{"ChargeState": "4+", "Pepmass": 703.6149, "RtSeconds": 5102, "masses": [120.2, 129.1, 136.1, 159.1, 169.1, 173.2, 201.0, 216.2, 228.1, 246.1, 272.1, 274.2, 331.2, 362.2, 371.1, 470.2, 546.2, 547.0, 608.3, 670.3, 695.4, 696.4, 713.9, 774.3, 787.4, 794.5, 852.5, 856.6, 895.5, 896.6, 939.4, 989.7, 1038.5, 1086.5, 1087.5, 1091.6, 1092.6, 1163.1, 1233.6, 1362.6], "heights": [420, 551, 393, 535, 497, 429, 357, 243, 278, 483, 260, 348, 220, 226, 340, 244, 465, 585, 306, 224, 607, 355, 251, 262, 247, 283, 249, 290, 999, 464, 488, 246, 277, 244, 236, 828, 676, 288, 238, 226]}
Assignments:
895.5  y8+
1091.6  y10+
1092.6  y10+ iso1
695.4  y6+
129.1  y1-H2O+
159.1  b2+
246.1  b3+
896.6  y8+ iso1
120.2  imm. F
696.4  y6+ iso1
608.3  y5+
856.6  y15++
794.5  y7+
228.1  b3-H2O+
713.9  b14++
787.4  b15++
470.2  b5-H2O+
362.2  y3+
331.2  a4+
Sequence: TGSLEFSIAGHPNDFFPVTVSFVSKK
Estimated probability: 90%
Competing matches: -
Modifications: none
Intensity explained: 55%
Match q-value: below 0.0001
Order not shown by the fragments: T1-G2, L4-H11, P12-D14, P17-V18, F22-V23, S24-K26

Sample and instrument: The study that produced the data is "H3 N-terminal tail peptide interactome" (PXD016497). The sample was taken from Xenopus laevis. The sample: material: egg extract; extract: biotinylated H3.3 N-terminal tail peptide pull-down, streptavidin beads. The protein sample was treated with trypsin for digestion. Tandem mass spectra were obtained on Orbitrap Fusion by means of HCD fragmentation. Fragments were measured at unit resolution, so match them within 0.5 m/z.